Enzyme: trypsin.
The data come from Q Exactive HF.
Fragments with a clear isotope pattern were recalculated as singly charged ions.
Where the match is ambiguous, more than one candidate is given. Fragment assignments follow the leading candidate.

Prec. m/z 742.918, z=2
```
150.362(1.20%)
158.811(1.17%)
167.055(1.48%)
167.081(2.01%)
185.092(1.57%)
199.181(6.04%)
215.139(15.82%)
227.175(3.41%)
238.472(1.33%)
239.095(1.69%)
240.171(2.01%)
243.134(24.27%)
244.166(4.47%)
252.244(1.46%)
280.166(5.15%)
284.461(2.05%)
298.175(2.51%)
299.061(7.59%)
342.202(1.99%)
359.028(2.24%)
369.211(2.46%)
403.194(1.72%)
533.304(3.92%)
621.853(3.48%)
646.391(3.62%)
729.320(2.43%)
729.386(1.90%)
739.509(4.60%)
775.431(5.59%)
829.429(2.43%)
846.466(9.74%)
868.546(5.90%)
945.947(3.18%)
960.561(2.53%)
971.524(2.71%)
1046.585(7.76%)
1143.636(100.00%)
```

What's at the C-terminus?
Arginine, R.

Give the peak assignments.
{"y5": 533.30, "y6": 646.39, "y7": 775.43, "y8": 846.47, "y10": 1046.59, "y11": 1143.64, "y12++": 621.85, "b2": 243.13, "b3": 342.20, "a2": 215.14, "int PS-H2O": 167.08, "int PS": 185.09, "int PSL-H2O": 280.17, "int PSL": 298.18, "int PSLA": 369.21}

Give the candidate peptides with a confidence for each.
ELVPSLAEISALSR
Est. probability: 0.99
Alternative assignments: none close